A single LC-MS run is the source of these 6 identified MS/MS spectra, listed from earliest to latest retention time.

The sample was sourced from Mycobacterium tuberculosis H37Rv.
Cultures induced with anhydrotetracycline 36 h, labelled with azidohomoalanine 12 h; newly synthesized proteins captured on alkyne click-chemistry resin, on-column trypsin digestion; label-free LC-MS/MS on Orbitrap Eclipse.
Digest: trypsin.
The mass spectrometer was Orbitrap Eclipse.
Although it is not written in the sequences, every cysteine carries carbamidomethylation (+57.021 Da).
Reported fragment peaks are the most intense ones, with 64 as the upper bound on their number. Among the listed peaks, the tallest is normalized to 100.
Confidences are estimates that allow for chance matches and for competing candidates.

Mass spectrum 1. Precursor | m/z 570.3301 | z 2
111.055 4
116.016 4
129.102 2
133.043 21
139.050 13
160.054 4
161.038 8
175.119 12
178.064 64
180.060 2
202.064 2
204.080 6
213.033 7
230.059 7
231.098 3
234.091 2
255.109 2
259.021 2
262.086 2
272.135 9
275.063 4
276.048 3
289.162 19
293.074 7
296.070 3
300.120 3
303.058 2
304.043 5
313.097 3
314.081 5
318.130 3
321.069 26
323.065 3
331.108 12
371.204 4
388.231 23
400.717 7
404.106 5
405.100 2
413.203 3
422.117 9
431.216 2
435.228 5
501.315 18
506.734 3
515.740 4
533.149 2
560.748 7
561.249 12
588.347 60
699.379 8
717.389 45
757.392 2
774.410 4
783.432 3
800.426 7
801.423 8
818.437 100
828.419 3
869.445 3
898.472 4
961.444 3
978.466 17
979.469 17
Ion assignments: 175.119 (y1), 783.432 (y8), 898.472 (y9)
Suggested sequence: LKDAGVVPNAR
Probability: 0.90
Another precursor seems to contribute: CCTESLVNR [z=2] - 289.162 (y2), 321.069 (b2), 388.231 (y3), 422.117 (b3), 501.315 (y4), 588.347 (y5), 717.389 (y6), 818.437 (y7), 978.466 (y8)

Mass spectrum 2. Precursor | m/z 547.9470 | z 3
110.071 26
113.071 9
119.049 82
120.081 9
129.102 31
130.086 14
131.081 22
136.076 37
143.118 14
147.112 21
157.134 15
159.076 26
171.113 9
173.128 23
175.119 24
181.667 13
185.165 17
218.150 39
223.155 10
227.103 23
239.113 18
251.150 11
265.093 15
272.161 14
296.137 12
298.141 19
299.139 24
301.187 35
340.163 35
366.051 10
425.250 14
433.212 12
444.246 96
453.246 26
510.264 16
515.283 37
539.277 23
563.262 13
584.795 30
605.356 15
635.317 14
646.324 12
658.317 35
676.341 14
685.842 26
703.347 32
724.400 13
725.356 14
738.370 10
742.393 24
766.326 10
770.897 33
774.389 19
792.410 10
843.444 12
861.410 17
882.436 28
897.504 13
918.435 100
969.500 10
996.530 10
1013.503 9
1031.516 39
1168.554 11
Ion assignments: 147.112 (y1), 218.150 (y2), 444.246 (y4), 515.283 (y5), 646.324 (y6), 703.347 (y7), 774.389 (y8), 861.410 (y9), 918.435 (y10), 1031.516 (y11), 584.795 (y12^2+), 635.317 (y13^2+), 685.842 (y14^2+), 742.393 (y15^2+), 770.897 (y16^2+), 159.076 (b2), 272.161 (b3), 724.400 (b7), 129.102 (y1-H2O), 130.086 (y1-NH3), 1013.503 (y11-H2O), 131.081 (a2), 143.118 (int(GI-CO)), 171.113 (int(GI)), 223.155 (int(HI-CO)), 227.103 (int(PE)), 239.113 (int(TH)), 251.150 (int(HI)), 298.141 (int(APE)), 340.163 (int(TTH)), 453.246 (int(ITTH)), 110.071 (imm H)
Suggested sequence: TGITTHIGSAGMAPEAK
Probability: 0.99

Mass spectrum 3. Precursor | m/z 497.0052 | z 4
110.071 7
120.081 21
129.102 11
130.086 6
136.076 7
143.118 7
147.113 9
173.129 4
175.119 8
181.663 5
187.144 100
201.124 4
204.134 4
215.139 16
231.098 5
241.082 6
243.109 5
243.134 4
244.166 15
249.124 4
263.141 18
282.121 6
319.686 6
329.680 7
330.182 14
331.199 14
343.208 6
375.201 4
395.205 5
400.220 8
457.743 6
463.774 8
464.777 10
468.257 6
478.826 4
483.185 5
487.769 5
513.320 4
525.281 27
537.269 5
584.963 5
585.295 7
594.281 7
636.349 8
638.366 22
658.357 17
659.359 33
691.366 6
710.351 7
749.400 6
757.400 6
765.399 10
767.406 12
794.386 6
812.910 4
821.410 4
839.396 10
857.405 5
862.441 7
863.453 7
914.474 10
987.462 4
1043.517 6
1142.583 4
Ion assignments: 147.113 (y1), 244.166 (y2), 331.199 (y3), 468.257 (y4), 525.281 (y5), 263.141 (y5^2+), 638.366 (y6), 319.686 (y6^2+), 767.406 (y7), 914.474 (y8), 457.743 (y8^2+), 1043.517 (y9), 1142.583 (y10), 821.410 (y14^2+), 215.139 (b2), 129.102 (y1-H2O), 130.086 (y1-NH3), 749.400 (y7-H2O), 375.201 (y7-H2O^2+), 691.366 (y12-NH3^2+), 812.910 (y14-NH3^2+), 187.144 (a2), 243.109 (int(NQ)), 243.134 (int(LE)), 282.121 (int(GHS)), 395.205 (int(IGHS)), 110.071 (imm H), 120.081 (imm F)
Suggested sequence: TLEENQKVEFEIGHSPK
Probability: 0.99

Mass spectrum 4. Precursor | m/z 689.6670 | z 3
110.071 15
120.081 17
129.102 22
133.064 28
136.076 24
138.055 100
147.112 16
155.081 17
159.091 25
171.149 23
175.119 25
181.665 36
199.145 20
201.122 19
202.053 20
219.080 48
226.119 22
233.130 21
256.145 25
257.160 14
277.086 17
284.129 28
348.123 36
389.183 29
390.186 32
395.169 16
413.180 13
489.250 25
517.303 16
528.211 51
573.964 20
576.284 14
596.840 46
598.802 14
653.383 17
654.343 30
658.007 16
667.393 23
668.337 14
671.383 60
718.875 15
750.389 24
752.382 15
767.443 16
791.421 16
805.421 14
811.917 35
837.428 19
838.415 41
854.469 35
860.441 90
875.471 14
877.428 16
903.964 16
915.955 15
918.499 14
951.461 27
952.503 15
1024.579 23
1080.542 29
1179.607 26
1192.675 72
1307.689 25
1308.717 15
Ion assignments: 147.112 (y1), 517.303 (y4), 767.443 (y6), 854.469 (y7), 1024.579 (y9), 1192.675 (y11), 596.840 (y11^2+), 1307.689 (y12), 654.343 (y12^2+), 718.875 (y13^2+), 811.917 (y14^2+), 860.441 (y15^2+), 573.964 (y15^3+), 219.080 (b2), 348.123 (b3), 129.102 (y1-H2O), 257.160 (y2-H2O), 915.955 (y16-H2O^2+), 155.081 (b2-CH4SO), 668.337 (parent-CH4SO^3+), 226.119 (int(PAG)), 395.169 (int(EPW-H2O)), 413.180 (int(EPW)), 528.211 (int(PWED)), 110.071 (imm H), 159.091 (imm W)
Suggested sequence: AM[+15.9949]EPWEDPAGISHLEIQK
Probability: 0.99

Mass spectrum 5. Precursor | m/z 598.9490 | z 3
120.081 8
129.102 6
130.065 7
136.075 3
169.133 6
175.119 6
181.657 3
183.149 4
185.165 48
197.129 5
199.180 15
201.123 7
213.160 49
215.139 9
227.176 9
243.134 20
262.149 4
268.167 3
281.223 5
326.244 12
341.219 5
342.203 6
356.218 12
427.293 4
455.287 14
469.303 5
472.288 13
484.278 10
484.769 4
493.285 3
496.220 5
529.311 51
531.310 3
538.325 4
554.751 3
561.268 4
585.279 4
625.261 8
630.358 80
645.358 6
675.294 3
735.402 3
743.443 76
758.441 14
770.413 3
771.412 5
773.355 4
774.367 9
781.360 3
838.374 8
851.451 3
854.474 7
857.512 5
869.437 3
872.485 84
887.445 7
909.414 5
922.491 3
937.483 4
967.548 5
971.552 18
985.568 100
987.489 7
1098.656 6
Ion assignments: 175.119 (y1), 262.149 (y2), 496.220 (y4), 625.261 (y5), 781.360 (y7), 838.374 (y8), 909.414 (y9), 773.355 (b7), 561.268 (y5-CH4SO)
Suggested sequence: SGWDDLVLAGGVESM[+15.9949]SR
Probability: 0.90
Another precursor seems to contribute: VLLELTGPLSR [z=2] - 213.160 (b2), 326.244 (b3), 455.287 (b4), 472.288 (y4), 529.311 (y5), 630.358 (y6), 743.443 (y7), 872.485 (y8), 985.568 (y9), 1098.656 (y10)

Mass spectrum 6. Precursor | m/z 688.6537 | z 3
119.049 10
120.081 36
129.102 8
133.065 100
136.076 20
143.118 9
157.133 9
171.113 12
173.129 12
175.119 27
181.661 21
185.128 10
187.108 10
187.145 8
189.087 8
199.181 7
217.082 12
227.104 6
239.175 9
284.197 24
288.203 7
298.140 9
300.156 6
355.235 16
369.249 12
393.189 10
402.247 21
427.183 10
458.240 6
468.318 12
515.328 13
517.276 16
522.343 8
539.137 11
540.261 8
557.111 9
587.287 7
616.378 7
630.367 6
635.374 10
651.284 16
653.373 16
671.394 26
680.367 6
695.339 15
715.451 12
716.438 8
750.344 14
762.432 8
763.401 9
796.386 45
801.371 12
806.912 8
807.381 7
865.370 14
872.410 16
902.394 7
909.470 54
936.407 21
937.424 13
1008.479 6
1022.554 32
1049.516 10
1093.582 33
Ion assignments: 175.119 (y1), 393.189 (y3), 750.344 (y6), 865.370 (y7), 936.407 (y8), 217.082 (b2), 801.371 (y7-CH4SO), 872.410 (y8-CH4SO), 189.087 (a2)
Suggested sequence: SETSAPAEELLADVEEAM[+15.9949]R
Probability: 0.90